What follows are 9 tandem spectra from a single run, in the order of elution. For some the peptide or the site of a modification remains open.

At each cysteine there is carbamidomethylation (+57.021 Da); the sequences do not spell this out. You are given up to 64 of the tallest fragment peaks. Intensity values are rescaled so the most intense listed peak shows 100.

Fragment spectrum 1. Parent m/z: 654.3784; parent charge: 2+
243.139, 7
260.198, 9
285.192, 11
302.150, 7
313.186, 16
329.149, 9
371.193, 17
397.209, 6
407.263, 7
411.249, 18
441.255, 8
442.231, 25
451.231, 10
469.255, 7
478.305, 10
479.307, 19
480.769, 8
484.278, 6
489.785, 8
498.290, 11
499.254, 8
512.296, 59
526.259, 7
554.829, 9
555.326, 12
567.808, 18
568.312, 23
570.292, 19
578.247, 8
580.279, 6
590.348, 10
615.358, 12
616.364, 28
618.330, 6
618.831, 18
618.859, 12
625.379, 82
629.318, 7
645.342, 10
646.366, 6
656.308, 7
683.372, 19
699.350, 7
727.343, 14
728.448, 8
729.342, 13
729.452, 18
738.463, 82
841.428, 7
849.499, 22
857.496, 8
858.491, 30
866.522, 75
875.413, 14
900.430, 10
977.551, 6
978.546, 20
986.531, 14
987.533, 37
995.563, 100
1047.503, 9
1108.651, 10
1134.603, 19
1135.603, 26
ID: AGAIEQLLTHVR, 0.99
Annotated peaks: 411.249: y(3), 512.296: y(4), 625.379: y(5), 738.463: y(6), 866.522: y(7), 995.563: y(8), 498.290: y(8)^2, 1108.651: y(9), 554.829: y(9)^2, 590.348: y(10)^2, 618.859: y(11)^2, 313.186: b(4), 442.231: b(5), 570.292: b(6), 683.372: b(7), 849.499: y(7)-17, 977.551: y(8)-18, 978.546: y(8)-17, 285.192: a(4), 371.193: internal IEQ, 484.278: internal IEQL, 555.326: y(9)^2 iso1
Probable second peptide in the scan: ATFEELHAFIK, charge 2, m/z 653.35; its peaks: 260.198: y(2), 478.305: y(4), 578.247: b(5), 728.448: y(6), 857.496: y(7), 986.531: y(8)

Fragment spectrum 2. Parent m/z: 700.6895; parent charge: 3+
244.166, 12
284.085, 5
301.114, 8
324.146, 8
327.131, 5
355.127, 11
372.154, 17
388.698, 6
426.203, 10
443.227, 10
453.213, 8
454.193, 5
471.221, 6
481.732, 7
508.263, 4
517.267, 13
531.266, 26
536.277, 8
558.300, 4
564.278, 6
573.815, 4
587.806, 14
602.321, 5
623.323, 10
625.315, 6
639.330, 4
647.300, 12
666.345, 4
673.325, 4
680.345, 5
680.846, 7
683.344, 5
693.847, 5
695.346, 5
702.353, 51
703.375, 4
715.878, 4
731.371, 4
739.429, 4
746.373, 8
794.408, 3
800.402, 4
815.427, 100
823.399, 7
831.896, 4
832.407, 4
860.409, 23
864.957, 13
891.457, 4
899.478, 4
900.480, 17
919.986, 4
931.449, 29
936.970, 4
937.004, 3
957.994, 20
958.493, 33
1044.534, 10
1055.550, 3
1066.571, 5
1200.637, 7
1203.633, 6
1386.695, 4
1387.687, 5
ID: GQDAVPETVHHVICVVDPK, 0.90
Annotated peaks: 244.166: y(2), 1066.571: y(9), 1203.633: y(10), 602.321: y(10)^2, 815.427: y(14)^2, 864.957: y(15)^2, 900.480: y(16)^2, 957.994: y(17)^2, 301.114: b(3), 372.154: b(4), 471.221: b(5), 284.085: b(3)-17, 355.127: b(4)-17, 453.213: b(5)-18, 454.193: b(5)-17, 683.344: b(13)-18^2, 443.227: a(5), 564.278: internal PETVH, 958.493: y(17)^2 iso1

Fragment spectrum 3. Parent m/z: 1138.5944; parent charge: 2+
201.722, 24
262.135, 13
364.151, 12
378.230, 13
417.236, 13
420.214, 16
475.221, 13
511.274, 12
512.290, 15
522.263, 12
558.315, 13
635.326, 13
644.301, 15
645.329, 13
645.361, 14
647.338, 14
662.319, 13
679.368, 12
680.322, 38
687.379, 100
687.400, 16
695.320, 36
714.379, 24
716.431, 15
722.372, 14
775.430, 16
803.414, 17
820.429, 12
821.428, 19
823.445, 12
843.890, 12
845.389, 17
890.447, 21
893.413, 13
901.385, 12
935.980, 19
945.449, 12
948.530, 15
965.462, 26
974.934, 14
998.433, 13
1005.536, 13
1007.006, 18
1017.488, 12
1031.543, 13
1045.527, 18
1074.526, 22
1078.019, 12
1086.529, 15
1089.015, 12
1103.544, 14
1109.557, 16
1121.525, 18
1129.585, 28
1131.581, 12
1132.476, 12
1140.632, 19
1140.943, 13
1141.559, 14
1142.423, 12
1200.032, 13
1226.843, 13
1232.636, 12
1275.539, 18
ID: KSEFSTPTSIQAQAIPSALSGR, 0.60
Annotated peaks: 687.379: y(7), 680.322: b(6), 965.462: b(9), 475.221: b(4)-17, 662.319: b(6)-18, 1129.585: precursor-18^2

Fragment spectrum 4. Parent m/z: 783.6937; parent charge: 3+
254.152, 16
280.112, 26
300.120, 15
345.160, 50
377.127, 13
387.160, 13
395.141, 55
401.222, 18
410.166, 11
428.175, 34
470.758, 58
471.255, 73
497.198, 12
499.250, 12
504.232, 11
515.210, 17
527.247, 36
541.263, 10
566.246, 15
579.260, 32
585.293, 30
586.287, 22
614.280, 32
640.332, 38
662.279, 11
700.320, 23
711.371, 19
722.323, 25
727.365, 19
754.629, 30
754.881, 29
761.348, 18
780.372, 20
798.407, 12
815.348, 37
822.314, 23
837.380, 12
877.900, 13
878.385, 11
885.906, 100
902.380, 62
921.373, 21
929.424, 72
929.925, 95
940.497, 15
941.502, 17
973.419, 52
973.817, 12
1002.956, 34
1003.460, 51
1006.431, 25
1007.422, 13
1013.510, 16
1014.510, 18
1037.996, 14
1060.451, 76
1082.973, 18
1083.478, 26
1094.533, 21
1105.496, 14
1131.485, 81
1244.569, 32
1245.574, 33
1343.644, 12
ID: ALCFSPDSQVLASASDDCHIR, 0.99
Annotated peaks: 585.293: y(4), 700.320: y(5), 815.348: y(6), 902.380: y(7), 973.419: y(8), 1060.451: y(9), 1131.485: y(10), 566.246: y(10)^2, 1244.569: y(11), 1343.644: y(12), 837.380: y(15)^2, 885.906: y(16)^2, 929.424: y(17)^2, 1002.956: y(18)^2, 1082.973: y(19)^2, 722.323: y(19)^3, 345.160: b(3), 579.260: b(5), 1006.431: b(9), 1105.496: b(10), 614.280: y(11)-17^2, 300.120: internal SPD, 377.127: internal CFS-18, 395.141: internal CFS, 428.175: internal PDSQ, 527.247: internal PDSQV, 640.332: internal PDSQVL, 929.925: y(17)^2 iso1, 1003.460: y(18)^2 iso1, 1083.478: y(19)^2 iso1, 1245.574: y(11) iso1

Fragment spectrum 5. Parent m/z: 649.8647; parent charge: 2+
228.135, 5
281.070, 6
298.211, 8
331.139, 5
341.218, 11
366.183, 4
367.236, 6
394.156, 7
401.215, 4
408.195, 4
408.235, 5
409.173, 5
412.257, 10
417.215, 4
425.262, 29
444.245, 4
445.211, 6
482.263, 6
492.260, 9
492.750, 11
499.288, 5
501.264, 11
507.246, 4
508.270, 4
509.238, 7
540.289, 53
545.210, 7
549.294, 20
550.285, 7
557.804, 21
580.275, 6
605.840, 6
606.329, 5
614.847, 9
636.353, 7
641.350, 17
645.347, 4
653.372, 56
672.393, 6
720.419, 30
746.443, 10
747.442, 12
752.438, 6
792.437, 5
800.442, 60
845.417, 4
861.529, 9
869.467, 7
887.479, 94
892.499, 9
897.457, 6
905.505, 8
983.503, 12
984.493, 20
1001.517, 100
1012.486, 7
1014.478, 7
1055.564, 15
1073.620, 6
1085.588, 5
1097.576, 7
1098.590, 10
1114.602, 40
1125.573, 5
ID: ALLNSFIDLHR, 0.99
Annotated peaks: 425.262: y(3), 540.289: y(4), 653.372: y(5), 800.442: y(6), 887.479: y(7), 444.245: y(7)^2, 1001.517: y(8), 501.264: y(8)^2, 1114.602: y(9), 557.804: y(9)^2, 298.211: b(3), 412.257: b(4), 499.288: b(5), 408.235: y(3)-17, 636.353: y(5)-17, 869.467: y(7)-18, 983.503: y(8)-18, 984.493: y(8)-17, 492.260: y(8)-18^2, 492.750: y(8)-17^2, 1097.576: y(9)-17, 549.294: y(9)-17^2, 605.840: y(10)-17^2, 482.263: b(5)-17, 641.350: precursor-17^2, 228.135: internal LN, 341.218: internal LLN

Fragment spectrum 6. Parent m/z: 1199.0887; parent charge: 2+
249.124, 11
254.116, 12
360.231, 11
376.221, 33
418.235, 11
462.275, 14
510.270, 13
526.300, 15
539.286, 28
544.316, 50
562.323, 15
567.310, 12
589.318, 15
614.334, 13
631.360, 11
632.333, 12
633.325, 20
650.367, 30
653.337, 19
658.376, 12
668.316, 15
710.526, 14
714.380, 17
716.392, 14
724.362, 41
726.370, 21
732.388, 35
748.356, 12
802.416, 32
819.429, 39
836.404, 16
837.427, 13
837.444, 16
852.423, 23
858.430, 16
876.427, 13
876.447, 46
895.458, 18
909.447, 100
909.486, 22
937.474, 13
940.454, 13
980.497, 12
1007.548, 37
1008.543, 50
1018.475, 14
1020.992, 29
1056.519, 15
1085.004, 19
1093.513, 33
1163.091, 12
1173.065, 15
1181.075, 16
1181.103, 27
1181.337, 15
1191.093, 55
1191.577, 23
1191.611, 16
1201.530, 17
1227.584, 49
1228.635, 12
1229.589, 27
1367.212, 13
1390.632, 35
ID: VIFTTSTSGLYGNFGQANYSAAK, 0.99
Annotated peaks: 376.221: y(4), 539.286: y(5), 653.337: y(6), 724.362: y(7), 852.423: y(8), 909.447: y(9), 1056.519: y(10), 1227.584: y(12), 1390.632: y(13), 360.231: b(3), 562.323: b(5), 837.444: b(8), 1007.548: b(10), 544.316: b(5)-18, 732.388: b(7)-18, 819.429: b(8)-18, 876.447: b(9)-18, 249.124: internal FT

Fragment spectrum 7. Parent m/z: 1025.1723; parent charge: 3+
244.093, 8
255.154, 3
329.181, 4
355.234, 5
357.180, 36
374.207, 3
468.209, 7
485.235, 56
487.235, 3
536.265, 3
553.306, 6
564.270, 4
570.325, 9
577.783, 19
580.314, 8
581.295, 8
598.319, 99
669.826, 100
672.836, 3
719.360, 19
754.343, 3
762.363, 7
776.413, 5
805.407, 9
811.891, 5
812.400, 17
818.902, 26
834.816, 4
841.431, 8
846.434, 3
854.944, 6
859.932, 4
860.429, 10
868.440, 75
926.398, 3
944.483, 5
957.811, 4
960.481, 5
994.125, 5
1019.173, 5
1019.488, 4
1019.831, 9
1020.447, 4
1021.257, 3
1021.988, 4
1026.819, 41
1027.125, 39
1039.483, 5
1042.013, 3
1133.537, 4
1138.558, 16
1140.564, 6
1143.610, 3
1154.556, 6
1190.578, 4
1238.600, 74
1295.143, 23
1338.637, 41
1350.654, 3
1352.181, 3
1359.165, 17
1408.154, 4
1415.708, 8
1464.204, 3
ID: NEIQIPLNGDHYELVPSPTDSTTYEIK, 0.90
Annotated peaks: 841.431: y(7), 1154.556: y(10), 577.783: y(10)^2, 1338.637: y(12), 669.826: y(12)^2, 719.360: y(13)^2, 1133.537: y(20)^2, 1238.600: y(22)^2, 1295.143: y(23)^2, 1359.165: y(24)^2, 1415.708: y(25)^2, 244.093: b(2), 357.180: b(3), 485.235: b(4), 598.319: b(5), 762.363: b(13)^2, 818.902: b(14)^2, 868.440: b(15)^2, 960.481: b(17)^2, 1464.204: b(26)^2, 1350.654: y(24)-17^2, 468.209: b(4)-17, 580.314: b(5)-18, 581.295: b(5)-17, 859.932: b(15)-17^2, 329.181: a(3), 570.325: a(5), 1019.173: precursor-18^3, 1019.488: precursor-17^3, 355.234: internal IQI, 1019.831: precursor-17^3 iso1

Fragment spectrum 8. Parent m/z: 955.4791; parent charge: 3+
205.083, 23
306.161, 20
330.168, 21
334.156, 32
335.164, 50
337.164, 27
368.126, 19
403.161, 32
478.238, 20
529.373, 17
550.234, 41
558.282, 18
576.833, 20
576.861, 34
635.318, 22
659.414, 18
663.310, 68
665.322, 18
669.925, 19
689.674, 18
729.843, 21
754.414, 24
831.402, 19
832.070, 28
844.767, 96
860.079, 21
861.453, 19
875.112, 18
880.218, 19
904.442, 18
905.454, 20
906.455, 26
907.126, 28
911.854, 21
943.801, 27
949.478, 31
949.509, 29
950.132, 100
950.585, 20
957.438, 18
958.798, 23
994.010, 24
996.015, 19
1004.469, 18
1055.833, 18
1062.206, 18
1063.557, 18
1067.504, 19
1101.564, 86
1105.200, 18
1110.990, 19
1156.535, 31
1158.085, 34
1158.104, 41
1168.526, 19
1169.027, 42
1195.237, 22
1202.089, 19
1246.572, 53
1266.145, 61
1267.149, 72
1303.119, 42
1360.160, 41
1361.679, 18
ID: FWSEITNHQFCFGRPQLEVDLIK, 0.90
Annotated peaks: 861.453: y(14)^2, 994.010: y(16)^2, 1101.564: y(18)^2, 1158.104: y(19)^2, 1266.145: y(21)^2, 906.455: y(22)^3, 334.156: b(2), 550.234: b(4), 663.310: b(5), 1246.572: b(20)^2, 1303.119: b(21)^2, 306.161: a(2), 635.318: a(5), 949.478: precursor-18^3, 330.168: internal SEI, 403.161: internal WSE

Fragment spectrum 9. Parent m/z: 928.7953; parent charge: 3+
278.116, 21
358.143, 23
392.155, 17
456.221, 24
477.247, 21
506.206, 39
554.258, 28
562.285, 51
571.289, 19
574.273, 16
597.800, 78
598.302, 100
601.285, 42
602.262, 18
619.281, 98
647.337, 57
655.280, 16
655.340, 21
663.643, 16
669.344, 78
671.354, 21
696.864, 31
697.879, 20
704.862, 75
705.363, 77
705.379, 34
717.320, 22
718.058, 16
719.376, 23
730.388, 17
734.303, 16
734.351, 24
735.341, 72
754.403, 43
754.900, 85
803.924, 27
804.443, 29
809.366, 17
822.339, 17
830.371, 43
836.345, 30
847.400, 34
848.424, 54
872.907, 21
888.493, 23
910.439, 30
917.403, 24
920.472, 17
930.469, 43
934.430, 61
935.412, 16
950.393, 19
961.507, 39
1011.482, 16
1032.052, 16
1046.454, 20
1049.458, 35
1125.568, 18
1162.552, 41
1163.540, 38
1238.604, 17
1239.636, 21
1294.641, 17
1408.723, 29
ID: LTPMEYILYNVAVVESDIYNNNLP, 0.90
Annotated peaks: 571.289: y(5), 734.351: y(6), 735.341: b(6), 848.424: b(7), 961.507: b(8), 1238.604: b(10), 1408.723: b(12), 554.258: b(5)-18, 717.320: b(6)-18

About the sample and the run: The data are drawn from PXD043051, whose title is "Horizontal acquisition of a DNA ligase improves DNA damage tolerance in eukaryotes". The sample originates from Adineta vaga. Sample details: material: whole animal soluble protein extract. Proteolytic enzyme: trypsin. Instrument | timsTOF Pro.